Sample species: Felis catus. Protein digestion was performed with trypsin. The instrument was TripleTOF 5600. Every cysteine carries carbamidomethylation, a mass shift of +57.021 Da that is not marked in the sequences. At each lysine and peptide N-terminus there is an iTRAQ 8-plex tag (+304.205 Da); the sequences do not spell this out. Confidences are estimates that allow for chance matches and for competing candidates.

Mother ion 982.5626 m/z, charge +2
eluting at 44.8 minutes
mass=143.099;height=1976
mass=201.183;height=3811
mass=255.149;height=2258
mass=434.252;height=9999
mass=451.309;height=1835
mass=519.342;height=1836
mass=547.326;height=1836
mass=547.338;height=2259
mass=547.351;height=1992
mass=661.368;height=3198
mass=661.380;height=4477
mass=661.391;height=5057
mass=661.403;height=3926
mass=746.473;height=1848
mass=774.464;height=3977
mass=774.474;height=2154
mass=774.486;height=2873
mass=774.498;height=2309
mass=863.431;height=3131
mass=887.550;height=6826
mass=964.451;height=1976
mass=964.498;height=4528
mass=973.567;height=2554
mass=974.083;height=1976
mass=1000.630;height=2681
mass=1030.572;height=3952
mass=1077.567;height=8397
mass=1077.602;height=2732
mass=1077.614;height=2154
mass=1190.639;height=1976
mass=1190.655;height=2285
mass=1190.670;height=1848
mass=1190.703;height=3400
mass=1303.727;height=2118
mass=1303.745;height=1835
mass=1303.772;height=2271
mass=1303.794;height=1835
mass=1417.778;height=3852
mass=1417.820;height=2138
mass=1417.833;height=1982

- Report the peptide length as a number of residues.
  The peptide has 16 residues.

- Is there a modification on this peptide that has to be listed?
  No, there is none to report.

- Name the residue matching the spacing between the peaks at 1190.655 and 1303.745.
  The step is 113.090; leucine or isoleucine (L/I) has residue mass 113.084 and matches it.

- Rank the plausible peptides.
  ELNLILTTGGTGFAPR
ID confidence: 0.99
Other possibilities: none

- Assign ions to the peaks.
  b1 at 434.252, a2 at 519.342, b2 at 547.338, b3 at 661.380, a4 at 746.473, b4 at 774.464, y9 at 863.431, b5 at 887.550, b6 at 1000.630, y11 at 1077.567, y12 at 1190.655, y13 at 1303.745, y14 at 1417.778, b11 at 1417.820

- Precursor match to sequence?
  The deviation from the calculated m/z of 982.5595 is +3.1 ppm.

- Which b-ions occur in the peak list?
  b1, b2, b3, b4, b5, b6 and b11.

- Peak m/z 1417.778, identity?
  m/z 1417.778 represents y14, namely the last 14 residues (NLILTTGGTGFAPR), charge 1+.

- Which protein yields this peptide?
  MoaB/Mog domain-containing protein (GPHN, A0ABI8A6I7), residues 78 to 93.